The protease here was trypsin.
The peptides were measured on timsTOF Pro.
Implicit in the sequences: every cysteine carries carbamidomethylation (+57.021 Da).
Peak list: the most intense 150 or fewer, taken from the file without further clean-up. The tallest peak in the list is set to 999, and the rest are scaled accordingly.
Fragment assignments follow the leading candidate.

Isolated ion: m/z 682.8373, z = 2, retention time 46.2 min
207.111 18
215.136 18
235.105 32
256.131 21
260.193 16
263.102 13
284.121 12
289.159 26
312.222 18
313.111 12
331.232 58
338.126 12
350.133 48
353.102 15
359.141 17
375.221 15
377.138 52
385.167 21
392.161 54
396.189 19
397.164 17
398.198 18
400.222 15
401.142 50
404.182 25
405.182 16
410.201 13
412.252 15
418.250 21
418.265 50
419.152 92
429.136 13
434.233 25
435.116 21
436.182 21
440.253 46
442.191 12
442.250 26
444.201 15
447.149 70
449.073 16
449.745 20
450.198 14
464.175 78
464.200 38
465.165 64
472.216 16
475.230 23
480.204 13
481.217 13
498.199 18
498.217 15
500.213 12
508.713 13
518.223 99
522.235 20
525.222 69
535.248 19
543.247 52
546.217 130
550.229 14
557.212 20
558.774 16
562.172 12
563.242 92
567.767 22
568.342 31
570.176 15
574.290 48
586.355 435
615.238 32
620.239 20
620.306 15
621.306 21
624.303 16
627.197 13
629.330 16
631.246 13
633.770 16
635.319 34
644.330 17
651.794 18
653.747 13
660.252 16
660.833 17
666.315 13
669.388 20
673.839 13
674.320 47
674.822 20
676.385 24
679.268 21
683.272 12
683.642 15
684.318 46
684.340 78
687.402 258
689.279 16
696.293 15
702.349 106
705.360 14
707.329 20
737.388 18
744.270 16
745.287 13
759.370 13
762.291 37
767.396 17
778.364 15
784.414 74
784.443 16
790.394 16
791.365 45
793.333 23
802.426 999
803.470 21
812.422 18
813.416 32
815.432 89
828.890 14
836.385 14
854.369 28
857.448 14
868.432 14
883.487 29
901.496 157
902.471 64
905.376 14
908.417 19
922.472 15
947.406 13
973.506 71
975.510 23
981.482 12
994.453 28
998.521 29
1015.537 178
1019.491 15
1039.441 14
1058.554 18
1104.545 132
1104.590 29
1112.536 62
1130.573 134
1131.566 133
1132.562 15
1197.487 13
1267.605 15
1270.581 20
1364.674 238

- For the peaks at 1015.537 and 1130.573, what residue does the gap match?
  The two peaks differ by 115.036; this matches aspartate (D), residue mass 115.027.

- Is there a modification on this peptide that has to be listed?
  No, none.

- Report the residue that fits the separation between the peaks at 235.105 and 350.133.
  The gap comes to 115.028. The residue that fits is aspartate (D), residue mass 115.027.

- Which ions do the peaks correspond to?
  260.193: y2, 331.232: y3, 418.265: y4, 586.355: y6, 687.402: y7, 802.426: y8, 901.496: y9, 1015.537: y10, 1130.573: y11, 235.105: b2, 350.133: b3, 464.175: b4, 563.242: b5, 947.406: b9, 568.342: y6-H2O, 669.388: y7-H2O, 784.414: y8-H2O, 883.487: y9-H2O, 442.250: y9-H2O++, 998.521: y10-NH3, 447.149: b4-NH3, 546.217: b5-NH3, 660.252: b6-H2O, 762.291: b7-NH3, 207.111: a2, 436.182: a4, 535.248: a5, 673.839: precursor-H2O++, 674.320: precursor-NH3++, 263.102: internal-FD, 385.167: internal-DTPA, 674.822: precursor-NH3++ M+1

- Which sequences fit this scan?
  {"SFDNVDTPASALK": "high"}

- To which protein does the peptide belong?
  Collagen alpha-3(VI) chain (GSONMT00070223001, A0A060VQZ6, Oncorhynchus mykiss), residues 1471 to 1483 (not unique: other genes encoding it, 23).

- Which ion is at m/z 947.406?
  m/z 947.406 corresponds to b9, i.e. the first 9 residues (SFDNVDTPA), charge 1+.

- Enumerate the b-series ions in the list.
  b2, b3, b4, b5 and b9.

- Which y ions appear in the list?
  y2, y3, y4, y6, y7, y8, y9, y10 and y11.